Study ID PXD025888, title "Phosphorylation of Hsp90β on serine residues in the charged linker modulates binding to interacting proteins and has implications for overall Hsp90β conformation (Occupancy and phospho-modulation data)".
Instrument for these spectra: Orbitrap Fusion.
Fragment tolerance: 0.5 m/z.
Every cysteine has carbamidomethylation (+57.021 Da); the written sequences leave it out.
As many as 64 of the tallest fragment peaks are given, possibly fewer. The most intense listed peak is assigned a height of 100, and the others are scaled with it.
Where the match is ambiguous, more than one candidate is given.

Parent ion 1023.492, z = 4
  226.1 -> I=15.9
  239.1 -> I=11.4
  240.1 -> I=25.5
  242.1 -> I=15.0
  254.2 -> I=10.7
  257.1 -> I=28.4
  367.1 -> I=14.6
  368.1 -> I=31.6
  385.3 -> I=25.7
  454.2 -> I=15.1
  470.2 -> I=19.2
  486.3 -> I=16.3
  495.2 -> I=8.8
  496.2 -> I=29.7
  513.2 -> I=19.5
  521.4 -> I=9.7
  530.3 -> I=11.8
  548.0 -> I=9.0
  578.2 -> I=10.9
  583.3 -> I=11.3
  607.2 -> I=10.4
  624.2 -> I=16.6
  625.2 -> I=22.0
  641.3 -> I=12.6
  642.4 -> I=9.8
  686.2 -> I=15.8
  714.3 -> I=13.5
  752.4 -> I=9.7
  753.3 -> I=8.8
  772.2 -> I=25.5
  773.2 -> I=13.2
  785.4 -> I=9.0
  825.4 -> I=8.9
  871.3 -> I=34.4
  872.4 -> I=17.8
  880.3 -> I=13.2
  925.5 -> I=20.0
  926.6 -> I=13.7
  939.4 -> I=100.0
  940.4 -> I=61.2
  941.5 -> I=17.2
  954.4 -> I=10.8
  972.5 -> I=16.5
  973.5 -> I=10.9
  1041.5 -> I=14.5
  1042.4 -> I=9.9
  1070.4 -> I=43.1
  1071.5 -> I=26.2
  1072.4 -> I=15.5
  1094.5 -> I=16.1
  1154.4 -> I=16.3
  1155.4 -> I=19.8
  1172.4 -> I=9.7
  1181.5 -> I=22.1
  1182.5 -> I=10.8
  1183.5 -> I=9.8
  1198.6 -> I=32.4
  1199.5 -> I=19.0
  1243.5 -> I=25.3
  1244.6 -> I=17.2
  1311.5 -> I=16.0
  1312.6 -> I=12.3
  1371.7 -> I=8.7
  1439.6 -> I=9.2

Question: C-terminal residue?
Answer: Lysine, i.e. K.

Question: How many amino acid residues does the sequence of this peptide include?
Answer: Residue count: 34.

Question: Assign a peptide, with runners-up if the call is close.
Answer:
* TQHEEFVTSLAQQQQQQQQQQQQLQMPQMEAEVK(+8.01) - 0.99

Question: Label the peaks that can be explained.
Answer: y2 +VK(+8.01) 254.2, y4 +AE 454.2, y5 +E 583.3, y6 +M 714.3, y8 +PQ 939.4, y8++ 470.2, y9 +M 1070.4, y11 +LQ 1311.5, y12 +Q 1439.6, b3 +TQH 367.1, b4 +E 496.2, b5 +E 625.2, b6 +F 772.2, b7 +V 871.3, b8 +T 972.5, b9++ +S 530.3, b10 +L 1172.4, b11 +A 1243.5, b12 +Q 1371.7, b12++ 686.2, y10-NH3 1181.5, b5-H2O 607.2, b8-H2O 954.4, b9-H2O 1041.5, b10-H2O 1154.4, b20++ or y10 1198.6, b6 isotope 773.2, b7 isotope 872.4, y8 isotope 940.4, b8 isotope 973.5, b9-H2O isotope 1042.4, y9 isotope 1071.5, y10-NH3 isotope 1182.5, b11 isotope 1244.6, y11 isotope 1312.6